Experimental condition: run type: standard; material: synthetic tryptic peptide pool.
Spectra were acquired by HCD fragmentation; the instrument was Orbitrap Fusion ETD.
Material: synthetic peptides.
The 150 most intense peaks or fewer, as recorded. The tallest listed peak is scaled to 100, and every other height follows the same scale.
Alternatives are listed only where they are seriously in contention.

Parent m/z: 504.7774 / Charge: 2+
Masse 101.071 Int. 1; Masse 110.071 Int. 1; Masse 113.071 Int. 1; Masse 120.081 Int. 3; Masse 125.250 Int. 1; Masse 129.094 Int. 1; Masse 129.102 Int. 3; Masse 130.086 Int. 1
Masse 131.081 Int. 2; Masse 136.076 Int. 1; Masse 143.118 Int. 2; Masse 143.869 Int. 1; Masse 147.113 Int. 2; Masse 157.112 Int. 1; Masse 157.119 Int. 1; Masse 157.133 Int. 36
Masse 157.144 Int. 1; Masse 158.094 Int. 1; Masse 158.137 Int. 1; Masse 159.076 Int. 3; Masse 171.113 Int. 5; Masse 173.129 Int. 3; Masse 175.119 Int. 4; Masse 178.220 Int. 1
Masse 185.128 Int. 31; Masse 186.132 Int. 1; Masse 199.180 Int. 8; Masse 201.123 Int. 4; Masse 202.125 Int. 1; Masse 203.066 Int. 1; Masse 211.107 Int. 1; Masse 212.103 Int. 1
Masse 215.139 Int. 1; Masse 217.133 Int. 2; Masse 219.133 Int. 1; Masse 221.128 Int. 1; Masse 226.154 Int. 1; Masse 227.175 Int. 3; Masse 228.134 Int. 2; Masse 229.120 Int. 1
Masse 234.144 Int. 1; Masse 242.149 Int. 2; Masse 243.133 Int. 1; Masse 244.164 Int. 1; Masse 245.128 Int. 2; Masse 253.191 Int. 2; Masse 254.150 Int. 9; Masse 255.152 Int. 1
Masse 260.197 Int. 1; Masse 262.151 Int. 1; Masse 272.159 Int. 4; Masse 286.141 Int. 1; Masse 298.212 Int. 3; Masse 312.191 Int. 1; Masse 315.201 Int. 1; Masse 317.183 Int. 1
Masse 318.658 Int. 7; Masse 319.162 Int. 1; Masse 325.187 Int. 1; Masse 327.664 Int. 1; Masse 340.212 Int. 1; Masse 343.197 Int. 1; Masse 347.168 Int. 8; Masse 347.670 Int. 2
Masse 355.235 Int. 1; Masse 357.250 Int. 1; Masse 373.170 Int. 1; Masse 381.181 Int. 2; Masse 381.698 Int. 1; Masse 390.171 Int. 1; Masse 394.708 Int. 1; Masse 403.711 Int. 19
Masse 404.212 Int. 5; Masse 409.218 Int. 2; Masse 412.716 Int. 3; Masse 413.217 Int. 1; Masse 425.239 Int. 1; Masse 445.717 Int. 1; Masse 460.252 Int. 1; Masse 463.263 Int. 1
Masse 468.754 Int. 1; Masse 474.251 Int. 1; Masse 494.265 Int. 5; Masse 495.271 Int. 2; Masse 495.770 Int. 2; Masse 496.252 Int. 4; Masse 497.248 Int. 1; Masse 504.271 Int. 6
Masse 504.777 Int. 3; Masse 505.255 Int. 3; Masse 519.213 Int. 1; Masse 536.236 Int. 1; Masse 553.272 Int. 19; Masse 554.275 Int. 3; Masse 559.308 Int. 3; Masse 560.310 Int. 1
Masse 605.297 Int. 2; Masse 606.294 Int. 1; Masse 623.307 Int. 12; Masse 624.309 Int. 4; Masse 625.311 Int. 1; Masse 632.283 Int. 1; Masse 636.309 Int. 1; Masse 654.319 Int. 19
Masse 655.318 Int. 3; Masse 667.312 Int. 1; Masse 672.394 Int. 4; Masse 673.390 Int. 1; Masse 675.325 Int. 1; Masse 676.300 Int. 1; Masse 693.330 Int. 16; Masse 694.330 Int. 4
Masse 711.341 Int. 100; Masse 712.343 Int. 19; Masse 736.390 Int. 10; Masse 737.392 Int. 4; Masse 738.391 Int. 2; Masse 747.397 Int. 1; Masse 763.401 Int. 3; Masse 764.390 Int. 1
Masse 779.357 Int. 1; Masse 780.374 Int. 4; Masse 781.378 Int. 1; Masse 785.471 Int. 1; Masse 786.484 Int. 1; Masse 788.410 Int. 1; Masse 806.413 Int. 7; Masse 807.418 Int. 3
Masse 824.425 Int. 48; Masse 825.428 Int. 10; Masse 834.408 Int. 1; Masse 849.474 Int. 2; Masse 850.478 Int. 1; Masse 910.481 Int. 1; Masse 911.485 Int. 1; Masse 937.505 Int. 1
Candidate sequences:
#1 ALIGTGSFSR (high, 99%)
Modified residues: none
Formula: C44H73N13O14
Bonds covered: 9 of 9
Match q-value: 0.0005
Order taken from the database: none
Fragment annotation: immonium F at 120.08, internal GT-28 at 131.08, internal IG-28 at 143.12, y1-18 at 157.11, a2 at 157.13, y1-17 at 158.09, a2 isotope at 158.14, internal GT at 159.08, internal IG at 171.11, y1 at 175.12, b2 at 185.13, b2 isotope at 186.13, internal LI-28 at 199.18, internal LI at 227.18, internal IGT-18 at 254.15, internal IGT-18 isotope at 255.15, y2 at 262.15, internal IGT at 272.16, b3 at 298.21, y6-18^2+ at 318.66, y6-18^2+ isotope at 319.16, y6^2+ at 327.66, y7-18^2+ at 347.17, y7-18^2+ isotope at 347.67, b4 at 355.24, y8-18^2+ at 403.71, y8-18^2+ isotope at 404.21, y3 at 409.22, y8^2+ at 412.72, y8^2+ isotope at 413.22, y9-18^2+ at 460.25, y4 at 496.25, y4 isotope at 497.25, parent^2+ at 504.78, y5 at 553.27, y5 isotope at 554.28, y6-18 at 636.31, y6 at 654.32, y6 isotope at 655.32, y7-18 at 693.33, y7-18 isotope at 694.33, y7 at 711.34, y7 isotope at 712.34, b8 at 747.40, y8-18 at 806.41, y8-18 isotope at 807.42, y8 at 824.43, y8 isotope at 825.43, y9 at 937.51